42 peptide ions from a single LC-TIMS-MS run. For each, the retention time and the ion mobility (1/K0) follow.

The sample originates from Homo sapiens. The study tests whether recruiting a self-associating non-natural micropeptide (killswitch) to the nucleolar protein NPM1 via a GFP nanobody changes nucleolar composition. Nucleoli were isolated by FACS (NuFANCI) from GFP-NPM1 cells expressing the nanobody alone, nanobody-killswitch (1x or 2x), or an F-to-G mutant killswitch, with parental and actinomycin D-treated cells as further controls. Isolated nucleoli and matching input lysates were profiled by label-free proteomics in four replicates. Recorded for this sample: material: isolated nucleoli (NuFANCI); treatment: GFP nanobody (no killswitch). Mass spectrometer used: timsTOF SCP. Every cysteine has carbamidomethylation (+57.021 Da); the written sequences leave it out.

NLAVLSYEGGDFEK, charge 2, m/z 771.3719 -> 1/K0 1.018, RT 37.5 min
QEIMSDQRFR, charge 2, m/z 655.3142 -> 1/K0 0.947, RT 19.5 min
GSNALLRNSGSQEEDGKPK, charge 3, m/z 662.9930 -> 1/K0 0.906, RT 13.4 min
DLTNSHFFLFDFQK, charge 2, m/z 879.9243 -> 1/K0 1.113, RT 53.8 min
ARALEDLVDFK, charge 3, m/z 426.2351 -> 1/K0 0.738, RT 38.0 min
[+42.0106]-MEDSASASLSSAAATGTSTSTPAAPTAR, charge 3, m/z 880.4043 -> 1/K0 1.178, RT 34.9 min
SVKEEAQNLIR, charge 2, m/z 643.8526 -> 1/K0 0.945, RT 23.6 min
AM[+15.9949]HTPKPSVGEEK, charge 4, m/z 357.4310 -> 1/K0 0.666, RT 11.2 min
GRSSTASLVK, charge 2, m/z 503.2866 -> 1/K0 0.831, RT 11.9 min
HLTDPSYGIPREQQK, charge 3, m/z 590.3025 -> 1/K0 0.903, RT 19.7 min
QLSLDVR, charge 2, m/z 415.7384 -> 1/K0 0.790, RT 26.8 min
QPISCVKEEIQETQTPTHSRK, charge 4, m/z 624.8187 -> 1/K0 0.854, RT 22.9 min
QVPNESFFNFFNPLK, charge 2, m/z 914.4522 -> 1/K0 1.127, RT 60.8 min
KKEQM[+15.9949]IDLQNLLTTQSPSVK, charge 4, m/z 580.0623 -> 1/K0 0.838, RT 38.8 min
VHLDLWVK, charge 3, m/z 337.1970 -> 1/K0 0.716, RT 37.0 min
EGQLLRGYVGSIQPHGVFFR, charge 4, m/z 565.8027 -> 1/K0 0.880, RT 43.1 min
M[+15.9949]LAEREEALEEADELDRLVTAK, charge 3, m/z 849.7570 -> 1/K0 1.062, RT 43.6 min
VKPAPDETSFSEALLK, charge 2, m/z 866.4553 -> 1/K0 1.093, RT 36.1 min
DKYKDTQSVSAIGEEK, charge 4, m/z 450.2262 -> 1/K0 0.771, RT 16.1 min
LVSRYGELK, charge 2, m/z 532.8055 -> 1/K0 0.900, RT 17.2 min
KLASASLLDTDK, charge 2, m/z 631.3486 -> 1/K0 0.959, RT 24.4 min
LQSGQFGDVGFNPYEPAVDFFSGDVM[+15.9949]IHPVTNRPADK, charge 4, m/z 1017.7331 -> 1/K0 1.131, RT 54.7 min
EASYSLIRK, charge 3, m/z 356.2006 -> 1/K0 0.662, RT 18.9 min
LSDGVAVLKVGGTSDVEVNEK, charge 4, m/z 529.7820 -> 1/K0 0.829, RT 34.9 min
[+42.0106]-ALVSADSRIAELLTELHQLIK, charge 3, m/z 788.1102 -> 1/K0 1.040, RT 64.1 min
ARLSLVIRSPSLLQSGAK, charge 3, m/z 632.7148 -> 1/K0 0.856, RT 37.7 min
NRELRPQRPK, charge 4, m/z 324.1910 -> 1/K0 0.644, RT 10.8 min
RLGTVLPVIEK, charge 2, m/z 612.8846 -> 1/K0 0.949, RT 34.2 min
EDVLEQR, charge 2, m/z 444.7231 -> 1/K0 0.781, RT 15.9 min
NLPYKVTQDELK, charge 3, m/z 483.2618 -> 1/K0 0.802, RT 26.5 min
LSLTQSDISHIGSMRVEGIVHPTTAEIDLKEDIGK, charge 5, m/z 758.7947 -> 1/K0 0.999, RT 44.9 min
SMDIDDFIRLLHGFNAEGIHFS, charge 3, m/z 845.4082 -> 1/K0 0.989, RT 62.7 min
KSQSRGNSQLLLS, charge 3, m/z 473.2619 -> 1/K0 0.725, RT 20.8 min
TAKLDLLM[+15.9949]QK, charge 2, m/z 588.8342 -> 1/K0 0.914, RT 26.2 min
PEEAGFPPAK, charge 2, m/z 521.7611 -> 1/K0 0.830, RT 19.3 min
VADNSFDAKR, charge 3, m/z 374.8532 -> 1/K0 0.697, RT 12.3 min
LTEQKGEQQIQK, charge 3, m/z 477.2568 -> 1/K0 0.744, RT 11.4 min
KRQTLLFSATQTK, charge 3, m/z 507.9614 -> 1/K0 0.771, RT 22.0 min
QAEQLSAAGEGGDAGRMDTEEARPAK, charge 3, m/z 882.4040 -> 1/K0 1.052, RT 18.4 min
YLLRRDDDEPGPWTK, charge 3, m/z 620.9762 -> 1/K0 0.835, RT 26.9 min
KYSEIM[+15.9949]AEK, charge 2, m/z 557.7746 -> 1/K0 0.853, RT 12.0 min
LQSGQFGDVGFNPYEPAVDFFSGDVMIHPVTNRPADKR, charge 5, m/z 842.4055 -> 1/K0 1.013, RT 55.2 min